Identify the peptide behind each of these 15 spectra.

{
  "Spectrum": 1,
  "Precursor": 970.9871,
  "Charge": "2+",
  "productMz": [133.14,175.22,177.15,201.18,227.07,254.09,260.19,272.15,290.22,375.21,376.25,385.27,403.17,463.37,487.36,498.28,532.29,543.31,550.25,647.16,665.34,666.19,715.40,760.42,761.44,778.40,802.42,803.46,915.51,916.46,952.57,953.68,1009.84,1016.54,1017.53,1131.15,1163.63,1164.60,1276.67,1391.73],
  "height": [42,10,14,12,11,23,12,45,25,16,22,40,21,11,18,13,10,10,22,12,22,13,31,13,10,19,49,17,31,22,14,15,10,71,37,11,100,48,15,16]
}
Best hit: DSSLFDIFTLSC[+125.0477]NLLK, 0.90
Measured neutral mass: 1939.960 Da
Peaks accounted for: a2 at 175.22, y2 at 260.19, b3-H2O at 272.15, b3 at 290.22, a4 at 375.21, b4-H2O at 385.27, b4 at 403.17, y4 at 487.36, b5-H2O at 532.29, b5 at 550.25, b6-H2O at 647.16, b6 at 665.34, y5 at 715.40, b7-H2O at 760.42, b7 at 778.40, y6 at 802.42, y6 13C at 803.46, y7 at 915.51, y7 13C at 916.46, y8 at 1016.54, y8 13C at 1017.53, y9 at 1163.63, y9 13C at 1164.60, y10 at 1276.67, y11 at 1391.73

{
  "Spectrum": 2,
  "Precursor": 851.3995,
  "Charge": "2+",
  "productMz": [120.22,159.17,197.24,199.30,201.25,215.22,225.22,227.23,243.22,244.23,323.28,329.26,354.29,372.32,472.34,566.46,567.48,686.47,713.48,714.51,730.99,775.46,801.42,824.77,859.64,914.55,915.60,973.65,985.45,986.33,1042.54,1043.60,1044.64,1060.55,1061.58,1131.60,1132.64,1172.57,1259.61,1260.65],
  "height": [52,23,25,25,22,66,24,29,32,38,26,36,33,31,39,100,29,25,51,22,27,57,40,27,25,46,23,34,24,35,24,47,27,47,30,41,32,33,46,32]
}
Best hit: ELEASEELDTIC[+125.0477]PK, 0.90
Measured neutral mass: 1700.784 Da
Peaks accounted for: a2 at 215.22, b2-H2O at 225.22, y2-NH3 at 227.23, b2 at 243.22, y2 at 244.23, b3-H2O at 354.29, b3 at 372.32, y3 at 472.34, y5 at 686.47, y6 at 801.42, y7 at 914.55, y7 13C at 915.60, y8 at 1043.60, y8 13C at 1044.64, y9 at 1172.57, y10 at 1259.61, y10 13C at 1260.65

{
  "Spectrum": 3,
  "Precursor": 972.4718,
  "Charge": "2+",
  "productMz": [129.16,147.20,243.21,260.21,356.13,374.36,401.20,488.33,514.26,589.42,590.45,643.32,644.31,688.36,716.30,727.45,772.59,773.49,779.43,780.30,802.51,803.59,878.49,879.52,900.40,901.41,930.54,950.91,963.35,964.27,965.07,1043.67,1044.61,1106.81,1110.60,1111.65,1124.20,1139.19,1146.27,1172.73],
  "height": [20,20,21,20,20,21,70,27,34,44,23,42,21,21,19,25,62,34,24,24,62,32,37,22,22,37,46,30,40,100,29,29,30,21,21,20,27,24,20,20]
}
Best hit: C[+125.0477]GDLEEELKNVTNNLK, 0.90
Measured neutral mass: 1942.929 Da
Peaks accounted for: y1-H2O at 129.16, y1 at 147.20, y2-NH3 at 243.21, y2 at 260.21, y3 at 374.36, b3 at 401.20, y4 at 488.33, b4 at 514.26, y5 at 589.42, b5 at 643.32, b5 13C at 644.31, y6 at 688.36, y13²⁺ at 772.59, y7 at 802.51, y7 13C at 803.59, b7 at 901.41, y8 at 930.54, p-H2O²⁺ at 963.35, y9 at 1043.67, y10 at 1172.73

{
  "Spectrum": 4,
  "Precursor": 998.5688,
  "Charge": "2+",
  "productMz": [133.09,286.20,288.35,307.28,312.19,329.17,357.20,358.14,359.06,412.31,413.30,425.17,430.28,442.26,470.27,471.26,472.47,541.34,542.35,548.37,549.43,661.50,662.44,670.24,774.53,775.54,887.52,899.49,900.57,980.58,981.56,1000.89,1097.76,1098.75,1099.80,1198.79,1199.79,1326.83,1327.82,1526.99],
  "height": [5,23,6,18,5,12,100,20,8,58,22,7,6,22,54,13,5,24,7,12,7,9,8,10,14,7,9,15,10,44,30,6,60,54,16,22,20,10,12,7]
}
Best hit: C[+125.0477]GAIAEQTPILLLFLLR, 0.90
Measured neutral mass: 1995.123 Da
Peaks accounted for: b2 at 286.20, y2 at 288.35, a3 at 329.17, b3 at 357.20, b3 13C at 358.14, a4 at 442.26, b4 at 470.27, b4 13C at 471.26, b5 at 541.34, b5 13C at 542.35, y4 at 548.37, y5 at 661.50, b6 at 670.24, y6 at 774.53, y6 13C at 775.54, y7 at 887.52, b8 at 899.49, b8 13C at 900.57, y8 at 1000.89, y9 at 1097.76, y10 at 1198.79, y10 13C at 1199.79, y11 at 1326.83, y13 at 1526.99

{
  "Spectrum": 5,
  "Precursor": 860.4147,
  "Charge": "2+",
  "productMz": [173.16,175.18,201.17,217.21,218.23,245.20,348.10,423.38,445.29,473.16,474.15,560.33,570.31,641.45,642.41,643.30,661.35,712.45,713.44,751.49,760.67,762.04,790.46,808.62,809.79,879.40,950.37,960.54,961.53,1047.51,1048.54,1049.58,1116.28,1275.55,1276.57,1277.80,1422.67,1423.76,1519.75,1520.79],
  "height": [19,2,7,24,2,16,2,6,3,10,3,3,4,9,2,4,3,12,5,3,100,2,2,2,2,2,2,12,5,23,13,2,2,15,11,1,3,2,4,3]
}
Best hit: TVPFC[+125.0477]STFAAFFTR, 0.90
Measured neutral mass: 1718.815 Da
Peaks accounted for: a2 at 173.16, y1 at 175.18, b2 at 201.17, y3 at 423.38, b4 at 445.29, y4 at 570.31, y5 at 641.45, y5 13C at 642.41, y6 at 712.45, y6 13C at 713.44, y12-H2O²⁺ at 751.49, y12²⁺ at 760.67, y13²⁺ at 809.79, y8 at 960.54, y8 13C at 961.53, y9 at 1047.51, y9 13C at 1048.54, y10 at 1275.55, y10 13C at 1276.57, y11 at 1422.67, y11 13C at 1423.76, y12 at 1519.75, y12 13C at 1520.79

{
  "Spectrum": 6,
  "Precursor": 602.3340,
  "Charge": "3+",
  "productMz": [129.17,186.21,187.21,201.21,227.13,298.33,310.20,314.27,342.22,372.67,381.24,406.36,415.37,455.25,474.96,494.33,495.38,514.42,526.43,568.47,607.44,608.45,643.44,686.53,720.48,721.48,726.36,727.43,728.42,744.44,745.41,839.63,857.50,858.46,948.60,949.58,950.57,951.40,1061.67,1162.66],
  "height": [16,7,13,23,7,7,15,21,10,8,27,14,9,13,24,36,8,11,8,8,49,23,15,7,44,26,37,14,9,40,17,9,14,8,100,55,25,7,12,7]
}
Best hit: GKQSLETIC[+125.0477]LLLAYK, 0.90
Measured neutral mass: 1803.980 Da
Peaks accounted for: y1-H2O at 129.17, b2 at 186.21, b4²⁺ at 201.21, y2 at 310.20, b3 at 314.27, b7²⁺ at 372.67, y3 at 381.24, y7²⁺ at 474.96, y4 at 494.33, y4 13C at 495.38, b5 at 514.42, y5 at 607.44, y5 13C at 608.45, b6 at 643.44, y6 at 720.48, y6 13C at 721.48, b7 at 744.44, b7 13C at 745.41, b8 at 857.50, b8 13C at 858.46, y7 at 948.60, y7 13C at 949.58, y8 at 1061.67, y9 at 1162.66

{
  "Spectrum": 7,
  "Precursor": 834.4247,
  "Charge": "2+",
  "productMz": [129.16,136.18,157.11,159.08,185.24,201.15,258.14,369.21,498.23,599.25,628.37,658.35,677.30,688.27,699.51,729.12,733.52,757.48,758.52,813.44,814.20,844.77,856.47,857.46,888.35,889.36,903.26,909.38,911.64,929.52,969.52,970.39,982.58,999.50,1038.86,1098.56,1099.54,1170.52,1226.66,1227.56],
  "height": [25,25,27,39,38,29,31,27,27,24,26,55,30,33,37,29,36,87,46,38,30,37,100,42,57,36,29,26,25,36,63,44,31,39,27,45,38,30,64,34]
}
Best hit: ALQEGAEIVVC[+125.0477]TPGR, 0.90
Measured neutral mass: 1666.835 Da
Peaks accounted for: y1-H2O or a2 at 157.11, b2 at 185.24, y5 at 658.35, b7 at 699.51, y6 at 757.48, y6 13C at 758.52, y7 at 856.47, y7 13C at 857.46, b9 at 911.64, y8 at 969.52, y8 13C at 970.39, y9 at 1098.56, y9 13C at 1099.54, y11 at 1226.66, y11 13C at 1227.56

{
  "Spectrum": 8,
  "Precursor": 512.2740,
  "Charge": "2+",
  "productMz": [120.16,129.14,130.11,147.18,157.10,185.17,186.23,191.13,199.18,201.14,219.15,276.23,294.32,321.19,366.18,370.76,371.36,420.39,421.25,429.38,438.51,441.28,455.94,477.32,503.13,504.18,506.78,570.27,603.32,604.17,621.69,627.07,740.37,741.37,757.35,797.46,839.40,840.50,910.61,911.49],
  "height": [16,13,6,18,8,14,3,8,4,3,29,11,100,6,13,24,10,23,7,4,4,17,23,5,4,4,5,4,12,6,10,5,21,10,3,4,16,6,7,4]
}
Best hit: IAVHC[+125.0477]TVR, 0.90
Measured neutral mass: 1022.533 Da
Peaks accounted for: b2 at 185.17, y5²⁺ at 370.76, y6²⁺ at 420.39, b4 at 421.25, y7²⁺ at 455.94, y4 at 603.32, y4 13C at 604.17, y5 at 740.37, y5 13C at 741.37, y6 at 839.40, y6 13C at 840.50, y7 at 910.61, y7 13C at 911.49

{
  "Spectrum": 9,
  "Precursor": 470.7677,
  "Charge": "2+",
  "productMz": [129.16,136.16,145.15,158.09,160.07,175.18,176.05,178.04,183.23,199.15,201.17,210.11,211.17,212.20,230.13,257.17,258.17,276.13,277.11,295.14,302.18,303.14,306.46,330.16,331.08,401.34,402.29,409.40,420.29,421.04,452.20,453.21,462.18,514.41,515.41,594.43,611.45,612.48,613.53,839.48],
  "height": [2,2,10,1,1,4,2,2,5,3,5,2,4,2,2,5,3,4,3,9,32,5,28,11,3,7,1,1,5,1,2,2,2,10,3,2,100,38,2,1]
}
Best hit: TC[+125.0477]PLLLR, 0.90
Measured neutral mass: 939.521 Da
Peaks accounted for: y1 at 175.18, a2 at 302.18, y5²⁺ at 306.46, b2 at 330.16, y3 at 401.34, y3 13C at 402.29, y6²⁺ at 420.29, y4 at 514.41, y4 13C at 515.41, y5-NH3 at 594.43, y5 at 611.45, y5 13C at 612.48

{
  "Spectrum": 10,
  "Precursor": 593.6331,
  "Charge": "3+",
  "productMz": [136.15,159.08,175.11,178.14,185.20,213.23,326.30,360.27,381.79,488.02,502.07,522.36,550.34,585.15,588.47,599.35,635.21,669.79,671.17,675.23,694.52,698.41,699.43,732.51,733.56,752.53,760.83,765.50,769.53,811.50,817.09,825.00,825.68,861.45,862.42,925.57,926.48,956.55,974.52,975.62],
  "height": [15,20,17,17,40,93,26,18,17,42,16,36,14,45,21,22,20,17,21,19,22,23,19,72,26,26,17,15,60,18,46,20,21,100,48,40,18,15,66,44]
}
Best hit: LQAQQDAVNIVC[+125.0477]HSK, 0.90
Measured neutral mass: 1777.877 Da
Peaks accounted for: y4 at 599.35, y11²⁺ at 669.79, y5 at 698.41, y13²⁺ at 769.53, y6 at 811.50, b14²⁺ at 817.09, y7 at 925.57, y7 13C at 926.48

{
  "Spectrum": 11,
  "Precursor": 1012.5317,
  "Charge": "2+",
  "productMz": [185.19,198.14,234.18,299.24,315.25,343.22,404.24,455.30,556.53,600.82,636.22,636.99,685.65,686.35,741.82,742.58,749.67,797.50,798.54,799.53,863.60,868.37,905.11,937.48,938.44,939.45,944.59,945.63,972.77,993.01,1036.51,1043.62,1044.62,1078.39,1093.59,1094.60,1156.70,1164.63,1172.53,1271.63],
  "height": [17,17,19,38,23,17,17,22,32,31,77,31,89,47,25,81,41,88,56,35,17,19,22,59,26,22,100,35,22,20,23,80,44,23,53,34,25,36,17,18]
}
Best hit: AINC[+125.0477]PEDIVFPALDILR, 0.90
Measured neutral mass: 2023.049 Da
Peaks accounted for: b2 at 185.19, b3 at 299.24, y13²⁺ at 749.67, y7 at 797.50, y7 13C at 798.54, y14²⁺ at 863.60, b7 at 868.37, y8 at 944.59, y8 13C at 945.63, y9 at 1043.62, y9 13C at 1044.62, y10 at 1156.70, y11 at 1271.63

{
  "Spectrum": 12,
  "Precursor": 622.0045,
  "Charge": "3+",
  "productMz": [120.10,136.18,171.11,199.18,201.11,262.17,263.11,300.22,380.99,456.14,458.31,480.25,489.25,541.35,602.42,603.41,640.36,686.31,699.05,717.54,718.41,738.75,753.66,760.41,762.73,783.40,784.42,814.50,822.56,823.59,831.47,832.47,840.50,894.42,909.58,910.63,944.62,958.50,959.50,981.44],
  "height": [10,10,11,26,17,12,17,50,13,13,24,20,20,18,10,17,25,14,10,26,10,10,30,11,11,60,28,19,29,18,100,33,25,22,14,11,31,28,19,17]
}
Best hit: VRLGDVISIQPC[+125.0477]PDVK, 0.90
Measured neutral mass: 1862.992 Da
Peaks accounted for: y4 at 458.31, b5 at 541.35, b6 at 640.36, y5 at 686.31, b7 at 753.66, y6 at 783.40, y6 13C at 784.42, b8-H2O at 822.56, b8-H2O 13C at 823.59, b8 at 840.50, y7-NH3 at 894.42

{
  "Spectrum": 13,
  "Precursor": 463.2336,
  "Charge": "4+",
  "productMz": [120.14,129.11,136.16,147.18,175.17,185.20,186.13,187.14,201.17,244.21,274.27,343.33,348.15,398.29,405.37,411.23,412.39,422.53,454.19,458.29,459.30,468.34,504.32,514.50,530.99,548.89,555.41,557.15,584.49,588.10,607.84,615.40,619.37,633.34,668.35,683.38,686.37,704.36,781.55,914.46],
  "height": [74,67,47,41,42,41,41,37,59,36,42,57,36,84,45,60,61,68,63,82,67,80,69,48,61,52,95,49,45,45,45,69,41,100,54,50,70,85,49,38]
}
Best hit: TGLREEHLAC[+125.0477]FGHVR, 0.90
Measured neutral mass: 1848.905 Da
Peaks accounted for: Imm-F at 120.14, y1 at 175.17, a3 at 244.21, y2 at 274.27, y3 at 411.23, b7²⁺ at 412.39, y4 at 468.34, b9²⁺ at 504.32, y8²⁺ at 514.50, y5 at 615.40, b6-H2O at 668.35, b6 at 686.37, y7 at 914.46

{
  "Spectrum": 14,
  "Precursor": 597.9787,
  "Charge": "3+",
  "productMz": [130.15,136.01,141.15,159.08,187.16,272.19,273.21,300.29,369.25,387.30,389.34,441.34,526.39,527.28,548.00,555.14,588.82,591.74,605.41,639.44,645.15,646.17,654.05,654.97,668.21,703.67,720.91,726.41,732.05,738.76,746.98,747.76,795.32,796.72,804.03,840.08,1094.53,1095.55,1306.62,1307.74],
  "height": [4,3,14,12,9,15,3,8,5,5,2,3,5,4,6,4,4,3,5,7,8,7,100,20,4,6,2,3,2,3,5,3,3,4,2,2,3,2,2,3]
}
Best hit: LWSVPDC[+125.0477]NLLHTLR, 0.90
Measured neutral mass: 1790.914 Da
Peaks accounted for: Imm-W at 159.08, a2 at 272.19, b2 at 300.29, b3-H2O at 369.25, b3 at 387.30, y3 at 389.34, y4 at 526.39, y8²⁺ at 548.00, y9²⁺ at 605.41, y5 at 639.44, y10²⁺ at 654.05, y11²⁺ at 703.67, y12²⁺ at 746.98, y13²⁺ at 840.08, y8 at 1094.53, y10 at 1306.62

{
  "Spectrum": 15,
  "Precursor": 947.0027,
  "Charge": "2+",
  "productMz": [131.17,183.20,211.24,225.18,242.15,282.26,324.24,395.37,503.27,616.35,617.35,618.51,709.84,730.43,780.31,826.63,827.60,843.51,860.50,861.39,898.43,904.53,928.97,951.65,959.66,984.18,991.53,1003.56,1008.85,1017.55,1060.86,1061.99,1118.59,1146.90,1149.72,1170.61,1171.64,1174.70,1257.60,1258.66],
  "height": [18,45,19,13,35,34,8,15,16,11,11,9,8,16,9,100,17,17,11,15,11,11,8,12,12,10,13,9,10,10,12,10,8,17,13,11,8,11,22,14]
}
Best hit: LQPIALSC[+125.0477]VLNIGAC[+125.0477]K, 0.90
Measured neutral mass: 1891.991 Da
Peaks accounted for: b2-NH3 at 225.18, b2 at 242.15, y4 at 503.27, y5 at 616.35, y6 at 730.43, y14²⁺ at 826.63, y7 at 843.51, b8 at 951.65, y9 at 1170.61, y9 13C at 1171.64, y10 at 1257.60, y10 13C at 1258.66

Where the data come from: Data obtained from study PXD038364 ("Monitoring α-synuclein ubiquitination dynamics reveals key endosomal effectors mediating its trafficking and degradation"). Species: Homo sapiens. The study asks how newly ubiquitinated alpha-synuclein is trafficked and degraded, using a fluorescence complementation assay in living cells. Alpha-synuclein immunoprecipitates from HEK293 cells co-expressing alpha-synuclein with wild-type or conjugation-deficient (deltaGG) ubiquitin were analysed by label-free LC-MS/MS to find interacting proteins and ubiquitin chain types. The peptides come from proteins digested with trypsin. Fragment tolerance: 0.5 m/z.